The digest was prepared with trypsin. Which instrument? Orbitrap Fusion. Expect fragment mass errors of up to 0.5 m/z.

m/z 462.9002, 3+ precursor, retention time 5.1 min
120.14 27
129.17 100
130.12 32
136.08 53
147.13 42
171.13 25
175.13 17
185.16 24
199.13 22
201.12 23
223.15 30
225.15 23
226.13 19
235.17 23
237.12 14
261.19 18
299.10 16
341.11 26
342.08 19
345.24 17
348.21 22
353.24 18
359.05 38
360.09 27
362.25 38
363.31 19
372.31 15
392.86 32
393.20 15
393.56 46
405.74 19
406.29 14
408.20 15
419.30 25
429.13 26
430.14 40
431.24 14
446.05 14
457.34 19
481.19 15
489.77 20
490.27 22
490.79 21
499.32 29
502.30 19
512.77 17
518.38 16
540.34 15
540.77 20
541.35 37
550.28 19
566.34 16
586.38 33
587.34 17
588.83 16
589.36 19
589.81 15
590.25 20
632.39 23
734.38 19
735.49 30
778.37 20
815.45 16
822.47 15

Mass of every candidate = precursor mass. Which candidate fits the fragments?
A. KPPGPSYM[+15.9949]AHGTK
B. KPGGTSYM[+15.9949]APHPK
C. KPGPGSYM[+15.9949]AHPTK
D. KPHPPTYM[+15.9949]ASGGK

Candidate D, KPHPPTYM[+15.9949]ASGGK.

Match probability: 99%
Fragment assignments:
m/z 147.13: y1
m/z 261.19: y3
m/z 348.21: y4
m/z 419.30: y5
m/z 566.34: y6
m/z 512.77: y10(2+)
m/z 129.17: y1-H2O
m/z 345.24: b3-H2O
m/z 540.34: b5-NH3
m/z 136.08: Imm-Y